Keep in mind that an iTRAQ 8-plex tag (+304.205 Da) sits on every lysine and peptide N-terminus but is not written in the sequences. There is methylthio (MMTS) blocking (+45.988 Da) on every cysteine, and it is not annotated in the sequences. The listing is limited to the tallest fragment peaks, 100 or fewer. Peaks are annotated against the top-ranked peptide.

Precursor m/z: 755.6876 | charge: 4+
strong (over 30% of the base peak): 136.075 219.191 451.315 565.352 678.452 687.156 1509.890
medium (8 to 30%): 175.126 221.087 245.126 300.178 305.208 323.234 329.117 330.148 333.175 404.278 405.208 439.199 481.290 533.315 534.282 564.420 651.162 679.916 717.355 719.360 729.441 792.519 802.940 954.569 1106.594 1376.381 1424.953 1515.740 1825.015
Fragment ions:
* 136.075 = imm. Y
* 404.278 = b1+
* 451.315 = y1+
* 533.315 = y6-NH3++
* 565.352 = y2+
* 678.452 = y3+
* 729.441 = b7++
* 1106.594 = b13-NH3++
* 1825.015 = b10+
Peptide call: VKYEETVFYGLQYILNK
Probability correct: 90%
Alternative assignments: -
Calculated monoisotopic mass: 3018.7198 Da
Error: +0.5 ppm
Share of listed intensity explained: 36%
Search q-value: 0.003
Source protein: Nicotinamide phosphoribosyltransferase (NAMPT, P43490)
Residues: 52-68
Neutral mass: 3018.721 Da
Stretches of unproven order: K2-V7, F8-G10, L11-I14

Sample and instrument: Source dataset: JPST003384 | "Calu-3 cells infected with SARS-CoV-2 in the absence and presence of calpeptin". The sample comes from Homo sapiens. Conditions of this sample: strain: Calu-3; material: cells. The proteins were cleaved with trypsin. Instrument used: TripleTOF 5600.